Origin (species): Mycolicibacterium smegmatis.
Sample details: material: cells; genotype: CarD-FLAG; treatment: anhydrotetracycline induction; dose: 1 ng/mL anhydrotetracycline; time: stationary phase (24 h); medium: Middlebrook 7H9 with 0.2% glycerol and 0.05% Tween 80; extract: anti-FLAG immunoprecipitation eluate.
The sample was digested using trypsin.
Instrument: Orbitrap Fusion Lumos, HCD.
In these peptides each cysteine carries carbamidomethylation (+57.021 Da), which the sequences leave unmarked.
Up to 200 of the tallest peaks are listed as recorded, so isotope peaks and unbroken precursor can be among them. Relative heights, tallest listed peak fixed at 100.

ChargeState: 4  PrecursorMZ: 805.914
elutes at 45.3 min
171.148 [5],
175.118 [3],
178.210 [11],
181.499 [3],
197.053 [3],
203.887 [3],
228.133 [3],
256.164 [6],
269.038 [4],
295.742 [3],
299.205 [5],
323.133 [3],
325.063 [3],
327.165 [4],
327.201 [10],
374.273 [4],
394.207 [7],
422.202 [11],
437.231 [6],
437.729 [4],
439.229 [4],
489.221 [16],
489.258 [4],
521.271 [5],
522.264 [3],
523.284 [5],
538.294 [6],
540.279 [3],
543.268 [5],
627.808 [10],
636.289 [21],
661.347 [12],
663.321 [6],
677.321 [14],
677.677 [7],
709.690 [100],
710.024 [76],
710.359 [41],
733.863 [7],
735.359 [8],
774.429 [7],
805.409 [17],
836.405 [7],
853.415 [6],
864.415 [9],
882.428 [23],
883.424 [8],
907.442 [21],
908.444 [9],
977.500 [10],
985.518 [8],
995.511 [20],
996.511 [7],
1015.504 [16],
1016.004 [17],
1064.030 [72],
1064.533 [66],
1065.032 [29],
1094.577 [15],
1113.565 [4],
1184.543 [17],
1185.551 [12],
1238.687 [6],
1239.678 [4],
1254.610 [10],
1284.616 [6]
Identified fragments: y6 661.347, y7 774.429, y11 1254.610, y11²⁺ 627.808, y15²⁺ 853.415, y19²⁺ 1015.504, y20²⁺ 1064.030, y20³⁺ 709.690, y21²⁺ 1113.565, b5 439.229, b6 538.294, b10 882.428, b11 995.511, b12 1094.577, b4-NH3 323.133, b5-NH3 422.202, b6-NH3 521.271, b10-H2O 864.415, b11-H2O 977.500, internal LN 228.133, internal PPAGVT 523.284, y20³⁺ isotope 710.024, y20³⁺ 2nd isotope 710.359, b10 isotope 883.424, b11 isotope 996.511, y19²⁺ isotope 1016.004, y20²⁺ isotope 1064.533, y20²⁺ 2nd isotope 1065.032
Potential peptides:
* QGPGVVTAGDIVPPAGVTVHNPDMHIATLNDK	90%
PTMs: none
Chemical formula: C140H226N40O45S
Calculated monoisotopic mass: 3219.6346 Da
Stretches of unproven order: Q1-V5, T7-D10, P14-V17, T18-N21, P22-H25, A27-K32
Likely also present: VVGAVNYATVFPGCR (2+), giving y1 175.118, b3 256.164, b4 327.201, y4 489.221, y5 636.289, y6 735.359, y7 836.405, y8 907.442, y10 1184.543